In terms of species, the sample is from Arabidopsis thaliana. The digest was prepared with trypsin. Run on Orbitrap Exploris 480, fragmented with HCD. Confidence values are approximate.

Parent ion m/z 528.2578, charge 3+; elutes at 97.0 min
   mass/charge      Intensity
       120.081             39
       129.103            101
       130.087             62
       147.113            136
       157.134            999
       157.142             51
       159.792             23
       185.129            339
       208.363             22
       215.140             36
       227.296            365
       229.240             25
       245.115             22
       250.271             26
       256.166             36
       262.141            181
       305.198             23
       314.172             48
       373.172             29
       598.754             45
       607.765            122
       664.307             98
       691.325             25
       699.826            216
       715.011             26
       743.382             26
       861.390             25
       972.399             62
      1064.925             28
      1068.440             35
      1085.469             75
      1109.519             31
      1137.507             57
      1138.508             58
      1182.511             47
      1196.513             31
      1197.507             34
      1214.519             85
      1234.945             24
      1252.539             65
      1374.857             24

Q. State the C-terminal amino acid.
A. It is lysine (K).

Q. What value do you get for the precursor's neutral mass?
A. Mass (neutral) 1581.752 Da, computed as (m/z − 1.00728) × 3.

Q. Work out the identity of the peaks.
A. 147.113 [y1] | 262.141 [y2] | 972.399 [y7] | 1085.469 [y8] | 1214.519 [y9] | 607.765 [y9++] | 664.307 [y10++] | 699.826 [y11++] | 185.129 [b2] | 256.166 [b3] | 129.103 [y1-H2O] | 130.087 [y1-NH3] | 245.115 [y2-NH3] | 373.172 [y3-H2O] | 1196.513 [y9-H2O] | 1197.507 [y9-NH3] | 598.754 [y9-H2O++] | 157.134 [a2] | 314.172 [internal-ALE] | 120.081 [immonium F]

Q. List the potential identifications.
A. AIALELC[+45.9877]REFEDK (99%)

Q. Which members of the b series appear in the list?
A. b2 and b3.

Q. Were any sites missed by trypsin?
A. Uncut after R8; total 1.

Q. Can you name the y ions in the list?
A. y1, y2, y7, y8, y9, y10 and y11.